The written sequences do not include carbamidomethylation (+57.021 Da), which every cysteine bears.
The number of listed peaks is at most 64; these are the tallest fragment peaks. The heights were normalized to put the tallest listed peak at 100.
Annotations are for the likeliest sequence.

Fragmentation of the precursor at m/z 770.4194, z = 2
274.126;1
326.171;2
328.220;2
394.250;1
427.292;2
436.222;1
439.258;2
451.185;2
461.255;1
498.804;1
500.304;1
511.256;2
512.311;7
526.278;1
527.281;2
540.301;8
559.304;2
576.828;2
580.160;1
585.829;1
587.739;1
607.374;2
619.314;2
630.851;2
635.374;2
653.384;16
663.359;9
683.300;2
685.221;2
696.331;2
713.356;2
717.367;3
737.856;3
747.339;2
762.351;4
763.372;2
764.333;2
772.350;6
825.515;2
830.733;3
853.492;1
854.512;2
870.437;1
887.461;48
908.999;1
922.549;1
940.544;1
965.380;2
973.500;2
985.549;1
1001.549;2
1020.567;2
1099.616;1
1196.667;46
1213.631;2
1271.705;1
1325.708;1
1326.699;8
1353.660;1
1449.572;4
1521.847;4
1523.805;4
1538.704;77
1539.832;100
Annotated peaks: p (1539.832) | y6 (887.461) | y9 (1196.667) | b6 (653.384) | y10^2 (663.359) | b5 (540.301) | a5 (512.311) | b3-H2O (326.171) | b6-H2O (635.374) | y3 (461.255) | y8 (1099.616) | y10 (1325.708) | y6-NH3 (870.437)
Best candidate: LTEPVIPK(+86.04)DWQK 0.80; or LTEPVIPKDWQK(+86.04) 0.10
Positional isomers that this scan does not fully resolve.
Observed mass: 1538.824 Da

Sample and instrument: Taxonomy: Mus musculus. Conditions of this sample: material: kidney. The protease used was trypsin. The mass spectrometer used for acquisition was timsTOF Pro. These are deconvoluted peaks, so an ion of higher charge, the precursor included, can appear at its 1+ m/z.